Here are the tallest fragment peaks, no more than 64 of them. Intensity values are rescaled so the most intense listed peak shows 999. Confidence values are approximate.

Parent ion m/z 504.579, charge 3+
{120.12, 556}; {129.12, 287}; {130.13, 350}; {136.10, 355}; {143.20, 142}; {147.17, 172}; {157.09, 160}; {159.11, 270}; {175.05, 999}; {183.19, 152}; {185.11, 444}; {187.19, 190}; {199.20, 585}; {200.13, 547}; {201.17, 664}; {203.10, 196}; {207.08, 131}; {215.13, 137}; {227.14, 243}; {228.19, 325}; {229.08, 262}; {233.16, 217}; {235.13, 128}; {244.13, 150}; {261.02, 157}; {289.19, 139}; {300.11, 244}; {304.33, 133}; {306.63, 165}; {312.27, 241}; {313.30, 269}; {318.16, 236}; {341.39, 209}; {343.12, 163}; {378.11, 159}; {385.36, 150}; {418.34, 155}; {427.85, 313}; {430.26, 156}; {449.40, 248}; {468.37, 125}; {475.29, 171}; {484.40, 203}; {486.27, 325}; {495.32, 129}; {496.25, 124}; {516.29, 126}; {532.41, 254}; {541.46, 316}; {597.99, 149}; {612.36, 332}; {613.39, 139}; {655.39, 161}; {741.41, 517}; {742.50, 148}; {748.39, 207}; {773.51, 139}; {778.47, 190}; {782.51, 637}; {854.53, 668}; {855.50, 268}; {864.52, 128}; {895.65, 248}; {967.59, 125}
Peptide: DSDINILEYHHR
Est. probability: 99%
Other contenders: -
Modified residues: none | Molecular formula: C65H98N20O22 | From protein: 4-hydroxy-tetrahydrodipicolinate reductase (dapB, P57246) | Residues: 149-160 | Residues the ladder does not order: D1-S2, H11-R12
Marked peaks: 136.10 = immonium Y | 175.05 = y1 or a2 | 185.11 = b2-H2O | 203.10 = b2 | 300.11 = b3-H2O | 312.27 = y2 | 318.16 = b3 | 427.85 = y6++ | 449.40 = y3 | 484.40 = y7++ | 532.41 = b9++ or y8-H2O++ | 541.46 = y8++ | 597.99 = y9++ | 612.36 = y4 | 613.39 = y4 M+1 | 655.39 = y10++ | 741.41 = y5 | 742.50 = y5 M+1 | 854.53 = y6 | 855.50 = y6 M+1 | 967.59 = y7

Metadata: Material from Buchnera aphidicola str. APS (Acyrthosiphon pisum) was analysed. Buchnera cells isolated from pea aphids, lysed (lysozyme, EDTA, Triton, DNase), pH 10, 5000g spins, 30,000g pellet in TET buffer; SDS-PAGE bands excised; C18 nanoLC-MS/MS on Orbitrap Fusion, HCD; SEQUEST/Proteome Discoverer. Sample conditions: strain: APS (symbiont of Acyrthosiphon pisum); material: Buchnera cells isolated from pea aphids; host: Acyrthosiphon pisum line LSR1, 4th instar. The digestion used trypsin. Recorded on Orbitrap Fusion. MS2 resolution: low (0.5 m/z tolerance).